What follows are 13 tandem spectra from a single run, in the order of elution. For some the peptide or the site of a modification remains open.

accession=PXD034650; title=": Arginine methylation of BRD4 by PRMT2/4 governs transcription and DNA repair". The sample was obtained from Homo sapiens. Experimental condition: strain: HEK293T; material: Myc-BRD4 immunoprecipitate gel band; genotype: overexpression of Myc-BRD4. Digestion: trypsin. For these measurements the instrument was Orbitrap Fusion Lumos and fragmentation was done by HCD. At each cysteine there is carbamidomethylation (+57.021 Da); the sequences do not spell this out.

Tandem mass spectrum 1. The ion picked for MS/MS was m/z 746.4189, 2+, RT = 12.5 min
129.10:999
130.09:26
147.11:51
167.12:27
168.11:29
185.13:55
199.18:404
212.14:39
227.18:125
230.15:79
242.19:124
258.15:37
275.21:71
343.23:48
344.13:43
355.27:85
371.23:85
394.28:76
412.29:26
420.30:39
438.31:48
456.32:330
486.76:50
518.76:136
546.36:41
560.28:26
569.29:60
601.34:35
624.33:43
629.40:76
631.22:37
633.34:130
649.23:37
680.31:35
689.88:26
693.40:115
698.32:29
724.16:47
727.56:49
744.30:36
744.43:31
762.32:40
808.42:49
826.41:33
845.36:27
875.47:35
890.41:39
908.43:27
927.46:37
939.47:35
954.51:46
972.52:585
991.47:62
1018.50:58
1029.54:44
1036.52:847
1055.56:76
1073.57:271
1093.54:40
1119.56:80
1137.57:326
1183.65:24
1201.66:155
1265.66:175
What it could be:
1. IIKTPMDM[Oxidation]GTIKK - 99%
Assignments:
129.10 y1-H2O+
130.09 y1-NH3+
147.11 y1+
199.18 a2+
212.14 int KT-H2O
227.18 b2+
230.15 int KT
242.19 int IK
275.21 y2+
343.23 int IKT
344.13 int PMD
355.27 b3+
438.31 b4-H2O+
456.32 b4+
486.76 y9-CH4SO++
518.76 y9++
546.36 y5+
560.28 y10-H2O++
569.29 y10++
601.34 y11-CH4SO++
624.33 y11-H2O++
629.40 y6-CH4SO+
633.34 y11++
649.23 int PMDM[Oxidation]GT
689.88 y12++
693.40 y6+
808.42 y7+
875.47 y8-CH4SO+
939.47 y8+
972.52 y9-CH4SO+
1018.50 y9-H2O+
1036.52 y9+
1073.57 y10-CH4SO+
1119.56 y10-H2O+
1137.57 y10+
1201.66 y11-CH4SO+
1265.66 y11+

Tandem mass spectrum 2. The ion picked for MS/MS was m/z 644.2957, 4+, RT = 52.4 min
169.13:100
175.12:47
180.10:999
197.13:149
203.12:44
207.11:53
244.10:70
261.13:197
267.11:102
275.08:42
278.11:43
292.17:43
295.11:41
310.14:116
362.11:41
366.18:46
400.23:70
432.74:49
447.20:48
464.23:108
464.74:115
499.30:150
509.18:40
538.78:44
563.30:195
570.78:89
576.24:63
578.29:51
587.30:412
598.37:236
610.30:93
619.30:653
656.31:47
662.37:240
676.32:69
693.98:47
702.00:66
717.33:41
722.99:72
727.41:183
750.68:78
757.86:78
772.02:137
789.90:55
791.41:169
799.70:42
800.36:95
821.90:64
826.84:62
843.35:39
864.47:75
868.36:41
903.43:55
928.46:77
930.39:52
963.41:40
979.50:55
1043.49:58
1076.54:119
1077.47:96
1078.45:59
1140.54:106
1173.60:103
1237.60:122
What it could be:
1. LM[Oxidation]FSNCYKYNPPDHEVVAM[Oxidation]AR - 99%
Assignments:
175.12 y1+
197.13 b2-CH4SO+
261.13 b2+
310.14 int PPD
362.11 int SNC
366.18 int HEV
400.23 y4-CH4SO+
432.74 y8-CH4SO++
447.20 y4-NH3+
464.23 y4+
464.74 y8++
499.30 y5-CH4SO+
509.18 int FSNC
538.78 y10-CH4SO++
563.30 y5+
570.78 y10++
576.24 int PPDHE
587.30 y11-CH4SO++
598.37 y6-CH4SO+
610.30 y11-H2O++
619.30 y11++
662.37 y6+
676.32 y12++
693.98 y17+++
722.99 y18+++
727.41 y7-CH4SO+
757.86 y13++
772.02 y19+++
789.90 y14-CH4SO++
791.41 y7+
821.90 y14++
864.47 y8-CH4SO+
868.36 b7-CH4SO+
903.43 y15++
928.46 y8+
979.50 y9-CH4SO+
1043.49 y9+
1076.54 y10-CH4SO+
1140.54 y10+
1173.60 y11-CH4SO+
1237.60 y11+

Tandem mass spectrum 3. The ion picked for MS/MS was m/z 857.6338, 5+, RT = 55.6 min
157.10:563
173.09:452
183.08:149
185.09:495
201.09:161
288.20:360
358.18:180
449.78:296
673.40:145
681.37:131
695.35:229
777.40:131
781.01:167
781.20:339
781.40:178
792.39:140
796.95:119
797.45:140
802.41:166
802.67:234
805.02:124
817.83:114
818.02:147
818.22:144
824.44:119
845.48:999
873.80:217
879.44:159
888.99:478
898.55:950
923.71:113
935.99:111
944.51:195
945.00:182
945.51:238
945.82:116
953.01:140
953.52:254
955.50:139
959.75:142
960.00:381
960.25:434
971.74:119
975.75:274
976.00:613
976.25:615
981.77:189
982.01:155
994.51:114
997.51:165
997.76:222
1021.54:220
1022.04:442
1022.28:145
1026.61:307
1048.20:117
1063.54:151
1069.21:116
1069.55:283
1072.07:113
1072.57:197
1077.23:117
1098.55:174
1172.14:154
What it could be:
1. EAPSPLM[Oxidation]IHSPQM[Oxidation]SQFQSLTHQSPPQQNVQPKKQELR - 90%
Assignments:
173.09 a2+
183.08 b2-H2O+
201.09 b2+
288.20 y2+
358.18 int PLM[Oxidation]
449.78 y7++
673.40 y5+
681.37 y17+++
695.35 int PLM[Oxidation]IHS
796.95 y13++
797.45 y13++ isotope
824.44 y21+++
845.48 y14++
888.99 y15++
898.55 y7+
944.51 y16-NH3++
953.01 y16++
953.52 y16++ isotope
1021.54 y17++
1026.61 y8+
1063.54 y18-NH3++
1069.21 y27+++
1069.55 y27+++ isotope
1072.07 y18++
1072.57 y18++ isotope
1172.14 y20++

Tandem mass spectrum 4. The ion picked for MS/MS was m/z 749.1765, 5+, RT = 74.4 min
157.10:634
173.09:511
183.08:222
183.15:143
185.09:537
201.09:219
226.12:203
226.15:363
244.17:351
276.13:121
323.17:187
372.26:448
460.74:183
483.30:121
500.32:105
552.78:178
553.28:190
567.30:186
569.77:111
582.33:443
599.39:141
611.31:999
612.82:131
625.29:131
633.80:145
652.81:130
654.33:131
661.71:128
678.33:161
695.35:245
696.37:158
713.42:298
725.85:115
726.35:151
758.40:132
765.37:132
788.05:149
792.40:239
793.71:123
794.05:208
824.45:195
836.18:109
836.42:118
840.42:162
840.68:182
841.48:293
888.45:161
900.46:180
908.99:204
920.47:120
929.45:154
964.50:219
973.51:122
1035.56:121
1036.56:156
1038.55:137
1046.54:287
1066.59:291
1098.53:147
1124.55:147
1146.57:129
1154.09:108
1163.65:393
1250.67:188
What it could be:
1. EAPSPLM[Oxidation]IHSPQMSQFQSLTHQSPPQQNVQPKK - 50%
2. EAPSPLMIHSPQM[Oxidation]SQFQSLTHQSPPQQNVQPKK - 40%
The doubt is over which residue is modified.
Assignments, assuming the first:
173.09 a2+
183.08 b2-H2O+
201.09 b2+
323.17 int PPQ
372.26 y3+
483.30 y4-NH3+
500.32 y4+
582.33 y10++
599.39 y5+
652.81 b12++
695.35 int PLM[Oxidation]IHS
713.42 y6+
758.40 y13++
824.45 y7-NH3+
841.48 y7+
888.45 y23+++
900.46 y16-NH3++
908.99 y16++
964.50 y17-NH3++
1046.54 y18++
1066.59 y9+
1154.09 y20++
1163.65 y10+
1250.67 y11+

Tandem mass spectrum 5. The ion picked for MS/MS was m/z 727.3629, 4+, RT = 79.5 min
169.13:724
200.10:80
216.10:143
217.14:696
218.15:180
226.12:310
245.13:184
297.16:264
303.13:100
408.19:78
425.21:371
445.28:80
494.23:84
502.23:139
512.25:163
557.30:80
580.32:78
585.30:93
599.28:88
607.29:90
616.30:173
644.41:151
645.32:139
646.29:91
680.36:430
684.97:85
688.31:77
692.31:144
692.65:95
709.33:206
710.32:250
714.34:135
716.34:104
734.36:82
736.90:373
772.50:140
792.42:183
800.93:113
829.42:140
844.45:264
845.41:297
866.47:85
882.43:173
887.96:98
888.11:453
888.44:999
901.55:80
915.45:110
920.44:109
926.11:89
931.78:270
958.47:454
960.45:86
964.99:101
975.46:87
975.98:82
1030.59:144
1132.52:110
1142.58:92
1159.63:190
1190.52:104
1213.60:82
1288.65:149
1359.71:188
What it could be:
1. LMEDR[Methyl]IAECSSQLAEEEEKAKNLAK - 85%
2. LMEDRIAE[Methyl]CSSQLAEEEEKAKNLAK - 10%
The doubt is over which residue is modified.
Assignments, assuming the first:
217.14 a2+
218.15 y2+
245.13 b2+
303.13 int SSQ
445.28 y4+
580.32 y10++
644.41 y6+
680.36 y12++
736.90 y13++
772.50 y7+
792.42 y14-NH3++
800.93 y14++
844.45 y15++
887.96 y16++
888.11 y23+++
888.44 y23+++ isotope
901.55 y8+
931.78 y24+++
1030.59 y9+
1132.52 b9+
1159.63 y10+
1359.71 y12+

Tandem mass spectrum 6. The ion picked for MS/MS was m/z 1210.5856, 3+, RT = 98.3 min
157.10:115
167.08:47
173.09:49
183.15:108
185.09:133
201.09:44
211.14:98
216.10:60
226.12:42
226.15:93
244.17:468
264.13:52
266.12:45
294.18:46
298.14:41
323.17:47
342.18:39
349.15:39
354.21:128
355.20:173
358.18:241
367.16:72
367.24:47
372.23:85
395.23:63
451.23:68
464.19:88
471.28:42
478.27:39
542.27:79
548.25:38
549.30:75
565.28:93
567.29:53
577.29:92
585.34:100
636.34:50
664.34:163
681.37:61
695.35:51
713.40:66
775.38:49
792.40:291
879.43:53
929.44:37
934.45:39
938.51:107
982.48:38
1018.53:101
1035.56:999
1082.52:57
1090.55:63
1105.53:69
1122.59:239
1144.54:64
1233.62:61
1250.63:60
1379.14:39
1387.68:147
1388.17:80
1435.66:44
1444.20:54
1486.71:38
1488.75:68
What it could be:
1. EAPSPLM[Oxidation]IHSPQM[Oxidation]SQFQSLTHQSPPQQNVQPK - 90%
Assignments:
157.10 int PS-CO
167.08 int PS-H2O
173.09 a2+
183.15 int PL-CO
185.09 int PS
201.09 b2+
211.14 int PL
216.10 int SQ
226.12 int PQ
226.15 y2-H2O+
244.17 y2+
266.12 int HQ
298.14 b3+
323.17 int PPQ
354.21 y3-H2O+
355.20 y3-NH3+
358.18 int PLM[Oxidation]
367.16 b4-H2O+
372.23 y3+
395.23 int PSPL
451.23 int PPQQ
542.27 int PSPLM[Oxidation]
565.28 int PPQQN
577.29 b6-H2O+
585.34 y5+
664.34 int PPQQNV
695.35 int PLM[Oxidation]IHS
713.40 y6+
938.51 y8+
1018.53 y9-NH3+
1035.56 y9+
1122.59 y10+
1233.62 y11-NH3+
1388.17 y24++
1488.75 y13+

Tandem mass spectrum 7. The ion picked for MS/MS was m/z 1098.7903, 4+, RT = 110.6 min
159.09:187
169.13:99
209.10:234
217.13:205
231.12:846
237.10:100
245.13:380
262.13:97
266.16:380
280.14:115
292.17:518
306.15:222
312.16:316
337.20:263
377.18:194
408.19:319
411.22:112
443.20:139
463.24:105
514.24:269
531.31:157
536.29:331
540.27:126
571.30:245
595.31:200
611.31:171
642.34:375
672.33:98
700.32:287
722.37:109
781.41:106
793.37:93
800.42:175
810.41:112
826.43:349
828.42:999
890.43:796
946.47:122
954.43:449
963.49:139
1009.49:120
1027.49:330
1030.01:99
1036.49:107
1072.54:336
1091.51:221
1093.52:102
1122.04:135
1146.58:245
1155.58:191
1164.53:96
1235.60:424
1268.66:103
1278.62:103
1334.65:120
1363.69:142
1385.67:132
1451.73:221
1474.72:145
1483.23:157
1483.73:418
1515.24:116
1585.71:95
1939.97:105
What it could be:
1. KHAAYAWPFYKPVDVEALGLHDYCDIIKHPM[Oxidation]DM[Oxidation]STIK - 90%
Assignments:
159.09 imm W
266.16 b2+
280.14 int HAA
306.15 int AAY
312.16 int PVD
337.20 b3+
377.18 int AAYA
408.19 int PFY
411.22 int PVDV
443.20 int HAAY
463.24 b8++
531.31 y5-CH4SO+
536.29 int PFYK
540.27 int PVDVE
571.30 b5+
595.31 y5+
611.31 int PVDVEA
642.34 b6+
722.37 b12-NH3++
800.42 a7+
810.41 b7-H2O+
828.42 b7+
890.43 y8-CH4SO+
954.43 y8+
1027.49 y9-CH4SO+
1072.54 b9+
1155.58 y10-CH4SO+
1235.60 b10+
1363.69 b11+
1483.23 y26-CH4SO++
1483.73 y26-CH4SO++ isotope
1515.24 y26++

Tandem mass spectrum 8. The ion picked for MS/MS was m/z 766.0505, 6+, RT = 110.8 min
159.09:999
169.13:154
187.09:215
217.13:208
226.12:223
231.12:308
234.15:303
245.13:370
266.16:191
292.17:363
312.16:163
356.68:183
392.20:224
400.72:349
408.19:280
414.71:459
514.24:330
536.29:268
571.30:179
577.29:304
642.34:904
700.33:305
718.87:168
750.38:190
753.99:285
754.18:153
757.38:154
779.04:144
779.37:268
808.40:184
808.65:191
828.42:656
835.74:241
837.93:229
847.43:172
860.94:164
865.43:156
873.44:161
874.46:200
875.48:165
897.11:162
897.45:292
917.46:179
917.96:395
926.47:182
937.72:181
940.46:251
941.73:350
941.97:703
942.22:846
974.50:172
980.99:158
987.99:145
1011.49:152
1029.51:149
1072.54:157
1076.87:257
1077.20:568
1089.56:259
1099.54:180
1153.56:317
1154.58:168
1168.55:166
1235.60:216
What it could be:
1. KHAAYAWPFYKPVDVEALGLHDYCDIIKHPMDM[Oxidation]STIKSK - 55%
2. KHAAYAWPFYKPVDVEALGLHDYCDIIKHPM[Oxidation]DMSTIKSK - 35%
The doubt is over which residue is modified.
Assignments, assuming the first:
159.09 imm W
234.15 y2+
266.16 b2+
312.16 int PVD
408.19 int PFY
414.71 b7++
536.29 int PFYK
571.30 b5+
577.29 y10++
642.34 b6+
779.04 y19+++
779.37 y19+++ isotope
828.42 b7+
835.74 y21+++
837.93 b14++
873.44 y22+++
897.11 y23+++
897.45 y23+++ isotope
1011.49 y26+++
1072.54 b9+
1076.87 y28+++
1077.20 y28+++ isotope
1089.56 y10-CH4SO+
1099.54 y18++
1153.56 y10+
1235.60 b10+

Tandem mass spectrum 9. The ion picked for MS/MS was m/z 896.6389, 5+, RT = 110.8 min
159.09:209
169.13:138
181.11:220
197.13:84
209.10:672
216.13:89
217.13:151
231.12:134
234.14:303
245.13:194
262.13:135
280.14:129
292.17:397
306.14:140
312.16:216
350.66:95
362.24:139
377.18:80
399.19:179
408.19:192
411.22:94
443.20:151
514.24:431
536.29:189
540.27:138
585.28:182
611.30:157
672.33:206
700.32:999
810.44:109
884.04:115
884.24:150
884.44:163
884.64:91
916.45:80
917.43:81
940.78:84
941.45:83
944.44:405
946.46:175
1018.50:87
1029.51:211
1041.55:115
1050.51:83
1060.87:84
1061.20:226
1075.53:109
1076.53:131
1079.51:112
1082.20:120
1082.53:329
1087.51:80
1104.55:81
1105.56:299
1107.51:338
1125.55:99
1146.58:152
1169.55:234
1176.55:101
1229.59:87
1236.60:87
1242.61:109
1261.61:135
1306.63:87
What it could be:
1. HAAYAWPFYKPVDVEALGLHDYCDIIKHPM[Oxidation]DM[Oxidation]STIKSK - 90%
Assignments:
159.09 imm W
169.13 int PV-CO
181.11 a2+
197.13 int PV
209.10 b2+
216.13 y2-H2O+
217.13 int PF-CO
234.14 y2+
245.13 int PF
262.13 b3-H2O+
280.14 b3+
292.17 int YK
306.14 int AAY
312.16 int PVD
350.66 b6++
362.24 y3+
377.18 int AAYA
399.19 b7++
408.19 int PFY
411.22 int PVDV
443.20 b4+
514.24 b5+
536.29 int PFYK
540.27 int PVDVE
585.28 y10++
611.30 int PVDVEA
672.33 a6+
700.32 b6+
810.44 y7+
916.45 a8+
944.44 b8+
1079.51 a9+
1082.20 y28+++
1082.53 y28+++ isotope
1105.56 y10-CH4SO+
1107.51 b9+
1169.55 y10+
1242.61 y11-CH4SO+

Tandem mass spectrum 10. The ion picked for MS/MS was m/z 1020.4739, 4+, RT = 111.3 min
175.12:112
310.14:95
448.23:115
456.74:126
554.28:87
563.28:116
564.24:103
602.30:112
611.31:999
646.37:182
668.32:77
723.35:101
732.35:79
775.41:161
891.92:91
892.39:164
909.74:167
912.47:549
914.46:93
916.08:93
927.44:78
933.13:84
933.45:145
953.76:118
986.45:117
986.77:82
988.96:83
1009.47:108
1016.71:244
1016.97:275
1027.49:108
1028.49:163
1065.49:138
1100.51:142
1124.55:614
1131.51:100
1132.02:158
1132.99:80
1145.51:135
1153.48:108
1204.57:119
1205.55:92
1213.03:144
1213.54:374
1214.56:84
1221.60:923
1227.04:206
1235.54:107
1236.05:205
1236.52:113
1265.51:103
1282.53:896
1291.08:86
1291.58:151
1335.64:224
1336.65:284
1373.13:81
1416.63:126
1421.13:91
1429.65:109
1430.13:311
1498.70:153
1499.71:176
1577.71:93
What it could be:
1. EYRDAQEFGADVRLMFSNCYKYNPPDHEVVAMAR - 90%
Assignments:
175.12 y1+
310.14 int PPD
448.23 y4+
456.74 y8++
564.24 b4+
602.30 y11-H2O++
611.31 y11++
646.37 y6+
668.32 y12++
775.41 y7+
892.39 b7+
912.47 y8+
1027.49 y9+
1065.49 b18++
1124.55 y10+
1145.51 b19++
1204.57 y11-NH3+
1221.60 y11+
1227.04 b20++
1265.51 b11-NH3+
1282.53 b11+
1291.08 b21++
1291.58 b21++ isotope
1335.64 y12+
1336.65 y12+ isotope
1421.13 b23-NH3++
1429.65 b23++
1498.70 y13+
1499.71 y13+ isotope

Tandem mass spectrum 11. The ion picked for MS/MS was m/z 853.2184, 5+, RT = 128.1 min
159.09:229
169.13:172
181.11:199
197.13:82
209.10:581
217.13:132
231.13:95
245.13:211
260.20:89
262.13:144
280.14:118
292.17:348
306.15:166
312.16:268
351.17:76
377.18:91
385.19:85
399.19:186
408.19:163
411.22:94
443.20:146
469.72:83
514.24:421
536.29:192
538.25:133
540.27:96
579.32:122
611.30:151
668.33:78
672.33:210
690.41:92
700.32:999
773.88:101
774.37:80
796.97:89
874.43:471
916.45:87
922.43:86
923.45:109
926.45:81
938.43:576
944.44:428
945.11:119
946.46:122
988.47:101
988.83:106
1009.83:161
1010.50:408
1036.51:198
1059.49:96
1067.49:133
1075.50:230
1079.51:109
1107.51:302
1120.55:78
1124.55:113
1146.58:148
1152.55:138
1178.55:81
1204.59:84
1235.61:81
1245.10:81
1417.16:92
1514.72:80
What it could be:
1. HAAYAWPFYKPVDVEALGLHDYCDIIK[Methyl]HPM[Oxidation]DMSTIK - 80%
2. HAAYAWPFYKPVDVEALGLHDYCDIIK[Methyl]HPMDM[Oxidation]STIK - 5%
The doubt is over which residue is modified.
Assignments, assuming the first:
159.09 imm W
169.13 int PV-CO
181.11 a2+
197.13 int PV
209.10 b2+
217.13 int PF-CO
245.13 int PF
260.20 y2+
262.13 b3-H2O+
280.14 b3+
292.17 int YK
306.15 int AAY
312.16 int PVD
377.18 int AAYA
399.19 b7++
408.19 int PFY
411.22 int PVDV
443.20 b4+
469.72 y8++
514.24 b5+
536.29 int PFYK
538.25 y9++
540.27 int PVDVE
579.32 y5+
611.30 int PVDVEA
672.33 a6+
700.32 b6+
773.88 b13++
874.43 y8-CH4SO+
916.45 a8+
923.45 b16++
938.43 y8+
944.44 b8+
1009.83 y26+++
1067.49 y17++
1075.50 y9+
1079.51 a9+
1107.51 b9+
1120.55 y19-CH4SO++
1152.55 y19++
1235.61 b10+
1514.72 b26-NH3++

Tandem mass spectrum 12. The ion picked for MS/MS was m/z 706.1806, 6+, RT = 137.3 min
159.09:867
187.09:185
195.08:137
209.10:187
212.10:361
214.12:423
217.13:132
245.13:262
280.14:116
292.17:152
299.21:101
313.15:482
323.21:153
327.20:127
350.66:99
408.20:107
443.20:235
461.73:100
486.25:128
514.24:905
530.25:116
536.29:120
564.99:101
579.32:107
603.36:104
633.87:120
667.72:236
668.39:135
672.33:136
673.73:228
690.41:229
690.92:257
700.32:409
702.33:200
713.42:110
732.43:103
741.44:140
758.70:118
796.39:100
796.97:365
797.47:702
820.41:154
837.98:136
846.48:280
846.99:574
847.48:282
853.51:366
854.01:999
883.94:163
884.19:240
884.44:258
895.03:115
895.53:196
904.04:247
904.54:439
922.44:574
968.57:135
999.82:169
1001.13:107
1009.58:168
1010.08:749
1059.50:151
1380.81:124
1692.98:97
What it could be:
1. HAAYAWPFYKPVDVEALGLHDYCDIIKHPMDMSTIK - 90%
Assignments:
159.09 imm W
209.10 b2+
280.14 b3+
350.66 b6++
408.20 int PFY
443.20 b4+
461.73 y8++
486.25 a5+
514.24 b5+
530.25 y9++
536.29 int PFYK
579.32 y5+
672.33 a6+
700.32 b6+
758.70 y19+++
796.39 y20+++
922.44 y8+
999.82 y26+++
1059.50 y9+

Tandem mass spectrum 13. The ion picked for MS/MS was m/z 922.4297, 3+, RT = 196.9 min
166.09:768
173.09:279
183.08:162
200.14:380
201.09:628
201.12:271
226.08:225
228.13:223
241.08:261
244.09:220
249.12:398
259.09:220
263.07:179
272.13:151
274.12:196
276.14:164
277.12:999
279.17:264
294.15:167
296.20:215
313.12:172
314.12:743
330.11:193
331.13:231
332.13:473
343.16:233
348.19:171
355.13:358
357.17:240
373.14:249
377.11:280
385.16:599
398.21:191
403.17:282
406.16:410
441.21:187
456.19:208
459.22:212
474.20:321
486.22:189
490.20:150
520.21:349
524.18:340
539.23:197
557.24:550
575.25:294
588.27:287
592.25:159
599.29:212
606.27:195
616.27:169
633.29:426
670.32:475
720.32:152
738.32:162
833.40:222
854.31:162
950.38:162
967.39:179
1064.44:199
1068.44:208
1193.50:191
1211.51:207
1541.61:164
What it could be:
1. EAMAATIDM[Oxidation]NFQSDLLSIFEENLF - 90%
Assignments:
166.09 y1+
173.09 a2+
183.08 b2-H2O+
200.14 int NL-CO
201.09 b2+
201.12 int LS
226.08 int EN-H2O
228.13 int NL
241.08 int EE-H2O
244.09 int EN
249.12 int FE-CO
259.09 int EE
263.07 int DM[Oxidation]
274.12 int AMA
276.14 int FQ
277.12 int FE
279.17 y2+
313.12 int QSD-H2O
314.12 b3-H2O+
331.13 int QSD
332.13 b3+
348.19 int SIF
355.13 int EEN-H2O
373.14 int EEN
377.11 int DM[Oxidation]N
385.16 b4-H2O+
403.17 b4+
406.16 int FEE
456.19 b5-H2O+
474.20 b5+
490.20 int IDM[Oxidation]N
520.21 int FEEN
524.18 int DM[Oxidation]NF
557.24 b6-H2O+
575.25 b6+
633.29 y5-H2O+
670.32 b7-H2O+
1064.44 b10+
1193.50 b11-H2O+
1211.51 b11+